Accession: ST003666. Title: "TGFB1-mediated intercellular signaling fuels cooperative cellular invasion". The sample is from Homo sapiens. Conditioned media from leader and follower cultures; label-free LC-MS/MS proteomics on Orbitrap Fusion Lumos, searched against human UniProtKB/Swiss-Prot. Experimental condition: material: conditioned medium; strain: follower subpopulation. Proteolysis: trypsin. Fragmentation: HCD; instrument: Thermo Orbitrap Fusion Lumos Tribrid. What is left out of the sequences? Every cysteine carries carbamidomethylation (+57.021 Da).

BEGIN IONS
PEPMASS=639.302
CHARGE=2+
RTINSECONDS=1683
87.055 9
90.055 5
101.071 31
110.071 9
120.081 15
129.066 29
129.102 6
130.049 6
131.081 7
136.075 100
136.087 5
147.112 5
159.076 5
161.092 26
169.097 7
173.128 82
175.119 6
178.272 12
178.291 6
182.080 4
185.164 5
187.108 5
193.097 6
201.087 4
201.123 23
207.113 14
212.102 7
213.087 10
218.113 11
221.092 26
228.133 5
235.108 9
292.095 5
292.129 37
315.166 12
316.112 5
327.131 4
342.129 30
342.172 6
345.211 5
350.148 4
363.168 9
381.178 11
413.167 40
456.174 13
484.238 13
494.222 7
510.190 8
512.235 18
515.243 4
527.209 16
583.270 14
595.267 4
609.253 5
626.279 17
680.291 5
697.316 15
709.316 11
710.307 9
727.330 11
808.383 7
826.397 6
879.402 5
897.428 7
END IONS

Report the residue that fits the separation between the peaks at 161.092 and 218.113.
The spacing comes out at 57.021. That corresponds to glycine (G), residue mass 57.021.

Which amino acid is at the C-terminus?
Alanine, symbol A.

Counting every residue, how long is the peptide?
The peptide has 13 residues.

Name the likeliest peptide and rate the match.
SINPDEAVAYGAA
Probability: 0.99

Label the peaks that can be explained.
87.055 [N immonium], 90.055 [y(1)], 136.075 [Y immonium], 161.092 [y(2)], 173.128 [a(2)], 201.123 [b(2)], 218.113 [y(3)], 292.129 [int. AYG], 315.166 [b(3)], 316.112 [int. DEA], 327.131 [int. NPD], 342.129 [int. PDE], 363.168 [y(4)-H2O], 381.178 [y(4)], 413.167 [int. PDEA], 456.174 [int. NPDE], 512.235 [int. PDEAV], 583.270 [int. PDEAVA], 709.316 [b(7)-H2O], 727.330 [b(7)], 808.383 [b(8)-H2O], 826.397 [b(8)], 897.428 [b(9)]

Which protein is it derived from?
Heat shock-related 70 kDa protein 2 (HSPA2, P54652), residues 365 to 377 (not unique: other genes encoding it, 4).

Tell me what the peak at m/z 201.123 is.
That's b(2) at m/z 201.123, in other words the first 2 residues (SI), charge 1+.

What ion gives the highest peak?
For m/z 136.075, the assignment is Y immonium: the immonium ion of tyrosine.

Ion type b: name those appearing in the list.
b2, b3, b7, b8 and b9.